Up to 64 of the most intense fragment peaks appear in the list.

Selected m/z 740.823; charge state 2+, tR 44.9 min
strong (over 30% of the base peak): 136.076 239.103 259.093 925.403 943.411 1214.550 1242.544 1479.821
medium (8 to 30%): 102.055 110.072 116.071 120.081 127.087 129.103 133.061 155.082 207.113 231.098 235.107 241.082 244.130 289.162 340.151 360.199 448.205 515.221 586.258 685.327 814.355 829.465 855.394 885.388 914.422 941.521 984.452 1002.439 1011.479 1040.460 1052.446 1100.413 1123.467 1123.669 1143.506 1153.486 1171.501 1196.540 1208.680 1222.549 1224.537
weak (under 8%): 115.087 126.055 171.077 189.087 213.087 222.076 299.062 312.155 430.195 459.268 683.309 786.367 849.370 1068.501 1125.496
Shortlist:
- EEVAGGREDPMAYG - 99%
Mods: none; Molecular formula: C61H93N17O24S; Calculated monoisotopic mass: 1479.6300 Da; Share of listed intensity explained: 55%; Cleavages seen: 6 of 13; From protein: Ameloblastin (AMBN, Q9NP70); Position in protein: 263-276; Species: Homo sapiens
Peak labels:
* 239.103 = y2+
* 1052.446 = y10+
* 1222.549 = y12+
* 259.093 = b2+
* 943.411 = b9+
* 1040.460 = b10+
* 1171.501 = b11+
* 586.258 = b11++
* 1242.544 = b12+
* 241.082 = b2-H2O+
* 340.151 = b3-H2O+
* 925.403 = b9-H2O+
* 1153.486 = b11-H2O+
* 1224.537 = b12-H2O+
* 102.055 = a1+
* 231.098 = a2+
* 1143.506 = a11+
* 1214.550 = a12+
* 207.113 = int AY-CO
* 213.087 = int DP
* 235.107 = int AY
* 136.076 = imm(Y)

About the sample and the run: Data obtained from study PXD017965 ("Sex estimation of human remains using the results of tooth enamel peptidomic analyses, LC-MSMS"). This sample is of Homo sapiens origin. Enamel etched with 1.5 M HCl (three 4-min or one 10-min incubation), dried, desalted on SDB-XC StageTips; nanoLC on 50 cm C18 column, Q Exactive Plus, data-dependent HCD MS/MS. Recorded for this sample: material: tooth enamel (archaeological remains). Keep in mind that nobody digested this sample with a protease before measuring it.